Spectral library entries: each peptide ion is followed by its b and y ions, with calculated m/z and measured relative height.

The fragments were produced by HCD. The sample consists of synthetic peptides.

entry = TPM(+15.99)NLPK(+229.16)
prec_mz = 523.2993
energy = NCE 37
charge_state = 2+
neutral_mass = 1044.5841
peak_mz	Relative [%]	ion
199.108	3	b2
346.143	2	b3
376.276	12	y1
460.186	9	b4
472.775	9	y6^2+
473.328	100	y2
573.270	3	b5
586.413	7	y3
700.456	11	y4
847.491	4	y5

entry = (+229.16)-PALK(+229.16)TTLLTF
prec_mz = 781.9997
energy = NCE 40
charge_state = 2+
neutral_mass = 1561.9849
peak_mz	Relative [%]	ion
166.086	6	y1
267.134	11	y2
327.223	2	b1
398.260	26	b2
485.328	27	b5^2+
511.344	20	b3
535.852	100	b6^2+
592.394	69	b7^2+
648.936	30	b8^2+
699.460	8	b9^2+
868.602	3	b4
969.650	2	b5
1052.655	4	y7
1070.697	3	b6
1165.739	2	y8
1183.781	3	b7

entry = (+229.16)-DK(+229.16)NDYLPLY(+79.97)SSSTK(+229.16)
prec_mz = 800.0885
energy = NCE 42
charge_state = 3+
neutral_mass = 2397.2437
peak_mz	Relative [%]	ion
345.197	5	b1
376.276	15	y1
408.753	2	b3^2+
466.266	100	b4^2+
477.323	9	y2
547.798	21	b5^2+
564.355	11	y3
596.297	2	y8^2+
604.340	10	b6^2+
651.387	9	y4
652.866	2	b7^2+
709.408	1	b8^2+
738.419	13	y5
816.498	1	b3
931.525	15	b4
981.449	5	y6
1094.588	7	b5
1191.586	4	y8
1207.672	2	b6

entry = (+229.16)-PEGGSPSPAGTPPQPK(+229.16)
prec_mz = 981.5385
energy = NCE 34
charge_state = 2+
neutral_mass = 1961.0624
peak_mz	Relative [%]	ion
376.276	4	y1
456.266	17	b2
473.328	100	y2
513.287	4	b3
570.308	8	b4
601.387	6	y3
657.341	28	b5
698.440	11	y4
795.493	78	y5
841.425	16	b7
896.540	3	y6
953.562	5	y7
1009.515	7	b9
1066.537	7	b10
1121.652	7	y9
1167.584	29	b11
1305.736	5	y11
1489.748	6	b14
1506.811	1	y14

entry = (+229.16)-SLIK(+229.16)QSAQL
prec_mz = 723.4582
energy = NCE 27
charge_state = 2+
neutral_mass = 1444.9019
peak_mz	Relative [%]	ion
260.160	6	y2
317.202	12	b1
331.198	2	y3
418.230	1	y4
430.286	11	b2
450.818	11	b4^2+
514.847	14	b5^2+
543.370	11	b3
546.288	2	y5
558.363	25	b6^2+
593.882	50	b7^2+
657.911	100	b8^2+
903.546	6	y6
1016.630	2	y7
1115.719	2	b6
1186.756	2	b7

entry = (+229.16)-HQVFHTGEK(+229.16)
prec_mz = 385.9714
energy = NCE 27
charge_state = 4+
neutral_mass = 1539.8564
peak_mz	Relative [%]	ion
184.118	52	b1^2+
248.147	42	b2^2+
293.499	20	b5^3+
297.682	25	b3^2+
327.182	17	b6^3+
332.197	11	y4^2+
346.189	11	b7^3+
367.229	86	b1
371.216	6	b4^2+
376.276	100	y1
392.219	12	y8^3+
400.727	23	y5^2+
439.745	34	b5^2+
474.261	20	y6^2+
495.288	19	b2
505.318	50	y2
523.795	27	y7^2+
562.340	100	y3
587.825	8	y8^2+
594.356	22	b3
663.387	27	y4
741.424	30	b4

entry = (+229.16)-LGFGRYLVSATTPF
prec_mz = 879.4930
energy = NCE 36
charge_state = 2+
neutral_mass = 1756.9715
peak_mz	Relative [%]	ion
166.086	3	y1
263.139	100	y2
343.254	11	b1
364.187	13	y3
400.276	4	b2
518.811	5	b7^2+
547.344	3	b3
568.345	6	b8^2+
604.366	2	b4
611.861	10	b9^2+
647.379	14	b10^2+
697.903	24	b11^2+
748.427	14	b12^2+
760.467	3	b5
1036.614	2	b7
1135.682	2	b8
1222.715	3	b9
1293.752	4	b10
1394.799	4	b11
1415.732	5	y13
1495.847	4	b12

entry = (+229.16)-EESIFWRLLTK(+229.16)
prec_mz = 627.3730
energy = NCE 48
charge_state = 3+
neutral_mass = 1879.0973
peak_mz	Relative [%]	ion
359.213	43	b1
376.276	60	y1
430.300	3	y5^2+
477.323	67	y2
488.255	50	b2
523.340	3	y6^2+
575.287	100	b3
589.314	11	b7^2+
590.407	35	y3
596.874	2	y7^2+
645.856	2	b8^2+
653.416	1	y8^2+
688.371	65	b4
696.932	3	y9^2+
703.492	22	y4
761.453	4	y10^2+
835.440	40	b5
859.593	1	y5
1021.519	6	b6
1192.740	1	y7

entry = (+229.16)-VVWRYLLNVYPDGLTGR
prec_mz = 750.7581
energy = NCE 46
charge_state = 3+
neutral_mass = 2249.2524
peak_mz	Relative [%]	ion
175.119	48	y1
232.140	14	y2
329.239	64	b1
333.188	8	y3
385.747	18	b4^2+
428.307	65	b2
446.272	4	y4
467.279	5	b5^2+
503.294	100	y5
523.821	7	b6^2+
580.363	8	b7^2+
614.386	23	b3
618.321	12	y6
637.385	33	b8^2+
686.919	5	b9^2+
715.373	24	y7
770.487	4	b4
878.437	8	y8
933.551	3	b5
977.505	3	y9
1046.635	2	b6
1091.548	3	y10
1159.719	3	b7
1204.632	2	y11
1273.762	8	b8
1317.716	2	y12

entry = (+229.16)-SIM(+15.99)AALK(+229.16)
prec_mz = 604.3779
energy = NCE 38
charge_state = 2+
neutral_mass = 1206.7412
peak_mz	Relative [%]	ion
317.202	100	b1
376.276	93	y1
430.286	72	b2
489.360	58	y2
560.397	52	y3
577.322	17	b3
631.434	58	y4
648.359	18	b4
719.396	18	b5
778.469	11	y5
832.480	13	b6
891.553	6	y6